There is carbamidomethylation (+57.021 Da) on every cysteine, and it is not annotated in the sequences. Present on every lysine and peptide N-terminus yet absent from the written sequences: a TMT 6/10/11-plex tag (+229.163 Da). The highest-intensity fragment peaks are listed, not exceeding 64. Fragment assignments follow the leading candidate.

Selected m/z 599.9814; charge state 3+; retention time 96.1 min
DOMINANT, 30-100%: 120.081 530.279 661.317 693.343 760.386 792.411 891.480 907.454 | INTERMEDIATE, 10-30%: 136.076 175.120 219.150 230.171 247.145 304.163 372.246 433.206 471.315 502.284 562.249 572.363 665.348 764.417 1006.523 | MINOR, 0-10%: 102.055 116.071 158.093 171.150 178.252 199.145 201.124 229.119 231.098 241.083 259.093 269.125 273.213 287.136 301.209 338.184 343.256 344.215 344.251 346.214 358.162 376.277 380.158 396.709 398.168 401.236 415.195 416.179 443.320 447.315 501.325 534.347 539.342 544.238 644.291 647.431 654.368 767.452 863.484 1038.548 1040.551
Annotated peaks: 175.12 (y1+); 304.16 (y2+); 433.21 (y3+); 562.25 (y4+); 661.32 (y5+); 760.39 (y6+); 907.45 (y7+); 1006.52 (y8+); 344.22 (b1+); 401.24 (b2+); 530.28 (b3+); 693.34 (b4+); 792.41 (b5+); 891.48 (b6+); 1038.55 (b7+); 158.09 (y1-NH3+); 287.14 (y2-NH3+); 415.20 (y3-H2O+); 416.18 (y3-NH3+); 544.24 (y4-H2O+); 644.29 (y5-NH3+); 502.28 (a3+); 665.35 (a4+); 764.42 (a5+); 863.48 (a6+); 171.15 (int. VV-CO); 199.15 (int. VV); 201.12 (int. VE-CO); 219.15 (int. VF-CO); 229.12 (int. VE); 231.10 (int. EE-CO); 241.08 (int. EE-H2O); 247.15 (int. VF); 259.09 (int. EE); 346.21 (int. VVF); 358.16 (int. VEE); 102.06 (E immonium); 120.08 (F immonium); 136.08 (Y immonium); 230.17 (cleaved tag)
Rank 1: NGEYVVFVVEEER (prob. 99%)
Precursor error: +4.2 ppm | Bond coverage: 12 of 12 | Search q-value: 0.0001 | From protein: Efflux transporter, RND family, MFP subunit (Dhaf_4521, B8FWM4) | Protein positions: 317-329 | Taxon: Desulfitobacterium hafniense | Observed mass: 1796.922 Da

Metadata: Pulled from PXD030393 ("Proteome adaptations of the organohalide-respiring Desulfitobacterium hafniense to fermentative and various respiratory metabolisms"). Source organism: Desulfitobacterium hafniense DCB-2. Peptides were produced with trypsin as the protease. Setup: Orbitrap Fusion Lumos, HCD.